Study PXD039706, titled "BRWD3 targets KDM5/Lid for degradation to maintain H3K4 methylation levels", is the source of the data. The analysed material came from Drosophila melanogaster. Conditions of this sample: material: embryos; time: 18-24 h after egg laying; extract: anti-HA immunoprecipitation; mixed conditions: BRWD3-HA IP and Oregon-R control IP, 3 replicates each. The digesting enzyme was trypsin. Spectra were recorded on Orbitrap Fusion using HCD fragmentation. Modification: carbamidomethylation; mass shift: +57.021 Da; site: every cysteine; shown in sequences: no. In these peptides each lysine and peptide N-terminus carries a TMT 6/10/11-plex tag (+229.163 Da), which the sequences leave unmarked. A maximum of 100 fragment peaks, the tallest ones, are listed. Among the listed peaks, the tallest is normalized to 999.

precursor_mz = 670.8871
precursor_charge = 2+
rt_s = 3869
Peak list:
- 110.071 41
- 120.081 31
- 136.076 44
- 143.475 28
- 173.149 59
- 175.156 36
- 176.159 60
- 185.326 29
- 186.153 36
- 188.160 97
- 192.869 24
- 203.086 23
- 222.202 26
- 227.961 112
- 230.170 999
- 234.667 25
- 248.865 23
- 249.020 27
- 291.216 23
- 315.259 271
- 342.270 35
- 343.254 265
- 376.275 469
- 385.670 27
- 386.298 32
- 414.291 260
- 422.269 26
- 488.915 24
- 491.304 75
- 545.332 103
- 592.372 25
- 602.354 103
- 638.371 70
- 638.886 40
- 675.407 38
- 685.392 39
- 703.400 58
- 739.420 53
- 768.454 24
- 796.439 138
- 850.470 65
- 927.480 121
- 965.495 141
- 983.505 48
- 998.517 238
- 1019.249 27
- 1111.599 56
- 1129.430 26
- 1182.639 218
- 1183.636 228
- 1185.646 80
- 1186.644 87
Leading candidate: IAMGTFDK (99%)
Modifications: only the fixed ones | Theoretical neutral mass: 1339.7576 Da | Error: +1.6 ppm | Cleavages seen: 7 of 7 | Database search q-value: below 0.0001 | Source protein: Medium-chain specific acyl-CoA dehydrogenase, mitochondrial (Mcad, Q9VSA3) | Taxon: Drosophila melanogaster | Neutral mass: 1339.760 Da
Peak annotations: 120.081 imm. F, 203.086 internal AM, 230.170 whole tag, 315.259 a_1, 343.254 b_1, 376.275 y_1, 386.298 a_2, 414.291 b_2, 491.304 y_2, 545.332 b_3, 602.354 b_4, 638.371 y_3, 675.407 a_5, 685.392 b_5-H2O, 703.400 b_5, 739.420 y_4, 796.439 y_5, 850.470 b_6, 927.480 y_6, 965.495 b_7, 998.517 y_7